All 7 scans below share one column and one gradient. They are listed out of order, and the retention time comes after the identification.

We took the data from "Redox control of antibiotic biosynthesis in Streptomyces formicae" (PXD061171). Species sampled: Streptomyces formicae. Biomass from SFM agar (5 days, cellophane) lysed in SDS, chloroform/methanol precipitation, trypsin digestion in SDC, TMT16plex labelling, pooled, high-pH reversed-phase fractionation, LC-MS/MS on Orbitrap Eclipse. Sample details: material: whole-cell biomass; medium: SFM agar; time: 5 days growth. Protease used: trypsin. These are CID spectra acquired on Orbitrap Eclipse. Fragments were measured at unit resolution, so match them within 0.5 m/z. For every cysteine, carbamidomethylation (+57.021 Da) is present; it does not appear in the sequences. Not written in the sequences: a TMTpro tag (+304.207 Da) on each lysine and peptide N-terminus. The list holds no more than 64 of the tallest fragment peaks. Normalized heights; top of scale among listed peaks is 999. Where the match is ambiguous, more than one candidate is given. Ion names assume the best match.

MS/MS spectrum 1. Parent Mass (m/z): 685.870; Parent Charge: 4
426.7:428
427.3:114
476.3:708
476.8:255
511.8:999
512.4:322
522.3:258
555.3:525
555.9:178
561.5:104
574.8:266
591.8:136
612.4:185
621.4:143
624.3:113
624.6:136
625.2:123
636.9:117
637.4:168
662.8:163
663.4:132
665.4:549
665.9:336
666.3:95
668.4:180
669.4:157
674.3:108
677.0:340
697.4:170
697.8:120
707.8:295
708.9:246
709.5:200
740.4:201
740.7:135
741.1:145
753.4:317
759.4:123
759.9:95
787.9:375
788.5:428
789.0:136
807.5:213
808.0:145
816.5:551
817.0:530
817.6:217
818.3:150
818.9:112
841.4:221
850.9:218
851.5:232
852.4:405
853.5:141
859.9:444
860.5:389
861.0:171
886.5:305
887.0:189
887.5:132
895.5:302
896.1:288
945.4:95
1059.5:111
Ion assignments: y4 = 522.3; y5 +V = 621.4; y9 = 1059.5; y12²⁺ +GGR = 665.4; y14²⁺ +TS = 759.4; y15²⁺ +G = 787.9; y16²⁺ +G = 816.5; y17²⁺ +S = 859.9; y18²⁺ +A = 895.5; b3 +GDF = 624.3; b4 +E = 753.4; b5 +V = 852.4; b15²⁺ = 841.4; y19²⁺ or y8-NH3 = 945.4; b5+i = 853.5
Candidate sequences:
* GDFEVVASGGTSGGRPLEVVYALR, 99%
RT (min): 85.0

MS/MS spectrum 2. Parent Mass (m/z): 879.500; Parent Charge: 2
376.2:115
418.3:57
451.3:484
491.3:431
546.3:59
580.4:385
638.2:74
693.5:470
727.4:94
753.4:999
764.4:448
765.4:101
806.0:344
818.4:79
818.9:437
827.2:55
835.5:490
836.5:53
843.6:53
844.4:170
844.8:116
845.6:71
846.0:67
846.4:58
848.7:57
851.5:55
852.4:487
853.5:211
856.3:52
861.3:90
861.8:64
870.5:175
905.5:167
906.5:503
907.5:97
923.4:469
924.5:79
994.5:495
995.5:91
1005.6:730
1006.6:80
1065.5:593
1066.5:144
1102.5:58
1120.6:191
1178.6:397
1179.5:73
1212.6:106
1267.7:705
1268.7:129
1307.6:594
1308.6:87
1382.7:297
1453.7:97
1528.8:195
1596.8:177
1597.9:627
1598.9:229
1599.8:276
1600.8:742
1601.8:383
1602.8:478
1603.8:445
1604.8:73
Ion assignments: y1 +K = 451.3; y2 +E = 580.4; y3 +L = 693.5; y4 +A = 764.4; y5 +A = 835.5; y5²⁺ = 418.3; y6 +A = 906.5; y7 +V = 1005.6; y8 +D = 1120.6; y9 +F = 1267.7; y10 +D = 1382.7; b1 +A = 376.2; b2 +D = 491.3; b3 +F = 638.2; b4 +D = 753.4; b5 +V = 852.4; b6 +A = 923.4; b7 +A = 994.5; b8 +A = 1065.5; b9 +L = 1178.6; b10 +E = 1307.6; y5-NH3 = 818.4; y8-H2O = 1102.5; b6-H2O = 905.5; parent-H2O²⁺ = 870.5; y4+i = 765.4; y5+i = 836.5; b5+i = 853.5; y6+i = 907.5; b6+i = 924.5; b7+i = 995.5; y7+i = 1006.6; b8+i = 1066.5; b9+i = 1179.5; y9+i = 1268.7; b10+i = 1308.6
Candidate sequences:
* ADFDVAAALEK, 99%
RT (min): 83.8

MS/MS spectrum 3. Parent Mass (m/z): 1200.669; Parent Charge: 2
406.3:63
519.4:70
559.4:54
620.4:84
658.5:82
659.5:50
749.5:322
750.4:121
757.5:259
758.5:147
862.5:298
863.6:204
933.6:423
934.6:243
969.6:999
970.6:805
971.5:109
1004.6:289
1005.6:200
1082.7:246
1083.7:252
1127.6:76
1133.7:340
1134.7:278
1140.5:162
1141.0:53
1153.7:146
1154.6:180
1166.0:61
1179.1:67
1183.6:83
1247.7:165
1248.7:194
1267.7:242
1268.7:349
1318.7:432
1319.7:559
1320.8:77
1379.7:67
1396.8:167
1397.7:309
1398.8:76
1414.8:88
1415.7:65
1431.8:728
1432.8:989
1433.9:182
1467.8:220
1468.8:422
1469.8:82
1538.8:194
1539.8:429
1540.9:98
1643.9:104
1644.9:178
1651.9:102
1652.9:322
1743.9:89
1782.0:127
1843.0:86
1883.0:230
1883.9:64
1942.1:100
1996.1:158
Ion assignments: y5 = 559.4; y6 +V = 658.5; y7 +V = 757.5; y9 +PD = 969.6; y10 +L = 1082.7; y11 +A = 1153.7; y12 +N = 1267.7; y13 +E = 1396.8; y14 +A = 1467.8; y15 +A = 1538.8; y16 +L = 1651.9; b1 +T = 406.3; b2 +I = 519.4; b3 +T = 620.4; b4 +E = 749.5; b5 +L = 862.5; b6 +A = 933.6; b7 +A = 1004.6; b8 +E = 1133.7; b9 +N = 1247.7; b10 +A = 1318.7; b11 +L = 1431.8; b13 +PD = 1643.9; y13-NH3 = 1379.7; b11-NH3 = 1414.8; b4+i = 750.4; y7+i = 758.5; b5+i = 863.6; b6+i = 934.6; b7+i = 1005.6; b8+i = 1134.7; b11-NH3+i = 1415.7
Candidate sequences:
* TITELAAENALPDVVVADVR, 99%
RT (min): 94.1

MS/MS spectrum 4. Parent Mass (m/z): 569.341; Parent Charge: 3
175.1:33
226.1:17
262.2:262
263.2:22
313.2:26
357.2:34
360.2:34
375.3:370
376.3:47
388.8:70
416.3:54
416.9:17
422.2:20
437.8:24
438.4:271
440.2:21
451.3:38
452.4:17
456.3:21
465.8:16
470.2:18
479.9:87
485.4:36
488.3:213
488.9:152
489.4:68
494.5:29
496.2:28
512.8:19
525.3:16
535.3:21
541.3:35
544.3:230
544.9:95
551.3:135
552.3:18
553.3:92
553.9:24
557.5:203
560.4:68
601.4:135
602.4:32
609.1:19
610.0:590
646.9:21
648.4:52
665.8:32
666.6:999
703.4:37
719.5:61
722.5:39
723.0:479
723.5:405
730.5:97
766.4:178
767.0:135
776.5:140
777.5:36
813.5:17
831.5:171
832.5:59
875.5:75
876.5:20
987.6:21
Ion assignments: y1 +R = 175.1; y2 +S = 262.2; y3 +L = 375.3; y4 +L = 488.3; y5 +L = 601.4; y6 +E = 730.5; y7 +T = 831.5; y7²⁺ = 416.3; y9 +GV = 987.6; y9²⁺ = 494.5; b2 +TE = 535.3; b3 +L = 648.4; b4 +A = 719.5; b5 +G = 776.5; b6 +V = 875.5; b6²⁺ = 438.4; b7²⁺ +T = 488.9; b8²⁺ +E = 553.3; b9²⁺ +L = 610.0; b10²⁺ +L = 666.6; b11²⁺ +L = 723.0; b12²⁺ +S = 766.4; b7-H2O²⁺ = 479.9; b8-H2O²⁺ = 544.3; y3+i = 376.3; y5+i = 602.4; b5+i = 777.5; y7+i = 832.5; b6+i = 876.5
Candidate sequences:
* TELAGVTELLLSR, 99%
RT (min): 99.2

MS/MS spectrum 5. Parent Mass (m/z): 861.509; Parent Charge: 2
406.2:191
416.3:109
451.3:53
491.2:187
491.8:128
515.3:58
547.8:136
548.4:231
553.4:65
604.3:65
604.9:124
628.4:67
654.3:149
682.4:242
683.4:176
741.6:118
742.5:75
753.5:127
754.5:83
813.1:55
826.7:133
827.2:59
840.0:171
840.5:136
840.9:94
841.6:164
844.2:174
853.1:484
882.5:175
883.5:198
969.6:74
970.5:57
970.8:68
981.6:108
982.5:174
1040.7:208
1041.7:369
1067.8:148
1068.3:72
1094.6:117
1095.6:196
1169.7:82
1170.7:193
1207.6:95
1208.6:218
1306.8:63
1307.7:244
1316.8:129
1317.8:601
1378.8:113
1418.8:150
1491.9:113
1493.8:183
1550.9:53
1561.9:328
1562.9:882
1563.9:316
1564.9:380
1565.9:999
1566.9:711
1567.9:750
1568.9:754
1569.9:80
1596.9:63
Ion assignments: y4 = 416.3; y5 +V = 515.3; y6 +L = 628.4; y7 +L = 741.6; y8 +V = 840.5; y9 +E = 969.6; y10 +A = 1040.7; y11 +E = 1169.7; y12 +F = 1316.8; b1 +T = 406.2; b2 +F = 553.4; b3 +E = 682.4; b4 +A = 753.5; b5 +E = 882.5; b6 +V = 981.6; b7 +L = 1094.6; b8 +L = 1207.6; b9 +V = 1306.8; a3 = 654.3; y9+i = 970.5
Candidate sequences:
* TFEAEVLLVAIGR, 99%
RT (min): 104.0

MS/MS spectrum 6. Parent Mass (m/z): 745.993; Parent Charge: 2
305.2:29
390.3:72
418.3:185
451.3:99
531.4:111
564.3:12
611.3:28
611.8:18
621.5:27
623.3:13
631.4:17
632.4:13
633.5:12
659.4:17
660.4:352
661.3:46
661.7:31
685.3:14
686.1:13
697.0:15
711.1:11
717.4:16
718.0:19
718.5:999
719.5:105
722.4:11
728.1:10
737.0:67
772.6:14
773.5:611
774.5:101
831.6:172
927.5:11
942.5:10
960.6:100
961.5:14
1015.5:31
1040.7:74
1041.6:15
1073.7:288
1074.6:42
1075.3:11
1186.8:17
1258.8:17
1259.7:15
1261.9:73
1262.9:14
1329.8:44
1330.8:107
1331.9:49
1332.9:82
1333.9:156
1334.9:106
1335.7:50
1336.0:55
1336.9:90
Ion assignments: y1 +K = 451.3; y3 +GL = 621.5; y4 +P = 718.5; y5 +I = 831.6; y6 +E = 960.6; y7 +L = 1073.7; b1 +I = 418.3; b2 +L = 531.4; b3 +E = 660.4; b4 +I = 773.5; b6 +PG = 927.5; b7 +L = 1040.7; a1 = 390.3; parent-H2O²⁺ = 737.0; b3+i = 661.3; y4+i = 719.5; b4+i = 774.5; y6+i = 961.5; b7+i = 1041.6; y7+i = 1074.6
Candidate sequences:
* ILEIPGLK, 99%
RT (min): 92.1

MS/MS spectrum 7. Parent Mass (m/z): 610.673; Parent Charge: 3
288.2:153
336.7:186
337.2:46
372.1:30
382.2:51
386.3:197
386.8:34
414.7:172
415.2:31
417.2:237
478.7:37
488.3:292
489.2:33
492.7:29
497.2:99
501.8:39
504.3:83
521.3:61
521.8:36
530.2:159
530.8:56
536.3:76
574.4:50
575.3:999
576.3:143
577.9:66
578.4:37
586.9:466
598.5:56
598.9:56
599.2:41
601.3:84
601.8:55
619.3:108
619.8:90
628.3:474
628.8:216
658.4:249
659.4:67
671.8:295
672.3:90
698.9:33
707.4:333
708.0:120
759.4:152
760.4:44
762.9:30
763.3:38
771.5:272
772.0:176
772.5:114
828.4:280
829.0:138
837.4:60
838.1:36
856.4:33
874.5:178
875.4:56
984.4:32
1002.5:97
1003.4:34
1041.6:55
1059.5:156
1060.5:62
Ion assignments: y2 +IR = 288.2; y3 +E = 417.2; y4 +A = 488.3; y5 +L = 601.3; y6 +G = 658.4; y7 +T = 759.4; y8 +D = 874.5; y9 +Q = 1002.5; y9²⁺ = 501.8; y10 +G = 1059.5; y10²⁺ = 530.2; y12²⁺ +PV = 628.3; b3 +AGA = 504.3; b4 +A = 575.3; b5²⁺ +P = 336.7; b6 +V = 771.5; b6²⁺ = 386.3; b7 +G = 828.4; b7²⁺ = 414.7; b9²⁺ +QD = 536.3; b10²⁺ +T = 586.9; b12²⁺ +GL = 671.8; b13²⁺ +A = 707.4; b14²⁺ +E = 772.0; y8-H2O = 856.4; y10-H2O = 1041.6; y12-H2O²⁺ = 619.3; b10-H2O²⁺ = 577.9; b14-H2O²⁺ = 762.9; y4+i = 489.2; b4+i = 576.3; y6+i = 659.4; y7+i = 760.4; y8+i = 875.4; y9+i = 1003.4; y10+i = 1060.5
Candidate sequences:
* AGAAPVGQDTGLAEIR, 99%
RT (min): 62.2